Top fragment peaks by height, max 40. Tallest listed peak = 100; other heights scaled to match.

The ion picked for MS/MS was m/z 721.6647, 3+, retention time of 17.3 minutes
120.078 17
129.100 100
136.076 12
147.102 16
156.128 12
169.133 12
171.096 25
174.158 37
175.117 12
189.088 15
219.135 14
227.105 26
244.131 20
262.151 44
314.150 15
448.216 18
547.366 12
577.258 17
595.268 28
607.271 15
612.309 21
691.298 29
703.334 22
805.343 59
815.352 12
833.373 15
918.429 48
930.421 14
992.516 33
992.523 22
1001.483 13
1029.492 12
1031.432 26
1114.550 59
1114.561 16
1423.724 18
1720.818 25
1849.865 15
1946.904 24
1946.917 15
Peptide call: ESPESFDKEPVLNNEADSR
How sure: almost certain
Modifications: none; Molecular formula: C90H139N25O37; Precursor mass error: -1.9 ppm; Bond coverage: 11 of 18; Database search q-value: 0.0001; Measured neutral mass: 2161.972 Da; Order not fixed by the main ion series: E1-S2, S5-E9, P10-V11, A16-D17
Fragment ions:
175.117  y1 +R
262.151  y2 +S
448.216  y4 +AD
577.258  y5 +E
691.298  y6 +N
805.343  y7 +N
918.429  y8 +L
1114.550  y10 +PV
1720.818  y15
1849.865  y16 +E
1946.904  y17 +P
1031.432  b9-H2O
189.088  a2
227.105  PE internal
244.131  DK internal

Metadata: Digest: trypsin.